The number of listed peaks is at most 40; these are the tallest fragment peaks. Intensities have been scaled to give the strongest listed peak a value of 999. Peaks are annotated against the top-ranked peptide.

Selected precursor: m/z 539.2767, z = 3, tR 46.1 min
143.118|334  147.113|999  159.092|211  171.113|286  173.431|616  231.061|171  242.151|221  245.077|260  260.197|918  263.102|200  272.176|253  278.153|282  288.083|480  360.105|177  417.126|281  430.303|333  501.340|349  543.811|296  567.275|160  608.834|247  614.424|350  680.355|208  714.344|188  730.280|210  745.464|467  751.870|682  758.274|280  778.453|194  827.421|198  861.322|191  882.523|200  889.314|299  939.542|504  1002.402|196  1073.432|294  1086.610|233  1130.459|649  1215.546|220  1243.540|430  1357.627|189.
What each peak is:
mz,ion
143.118,a2
147.113,y1
171.113,b2
231.061,int. DD
242.151,int. LAG
245.077,int. DE
260.197,y2
288.083,int. GDD
360.105,int. DDE
417.126,int. GDDE
430.303,y4
501.340,y5
543.811,y10^2
614.424,y6
745.464,y7
751.870,y14^2
882.523,y8
939.542,y9
1002.402,b9
1086.610,y10
1215.546,a12
1243.540,b12
Peptide candidates:
* LGDDEFGHMLAGILK [0.99]
Modified residues: none
Elemental formula: C72H114N18O22S
Calculated monoisotopic mass: 1614.8076 Da
Cleavages seen: 12 of 14
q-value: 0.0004
Protein match: fructokinase (Q42645)
Residues: 67-81
Neutral mass: 1614.808 Da

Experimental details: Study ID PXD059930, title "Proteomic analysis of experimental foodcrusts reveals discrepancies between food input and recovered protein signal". Salmon, beef fat and beetroot were mixed in 20% steps (21 mixtures), cooked repeatedly in ceramic vessels and the charred foodcrust was sampled after the 1st, 5th and 9th cooking and after 52 days of burial. Proteomics tested how well the recovered proteins reflect the food input. This deposit holds a few food reference runs and a foodcrust run. The peptides result from digestion with trypsin. Recorded with HCD fragmentation (instrument: Orbitrap Fusion).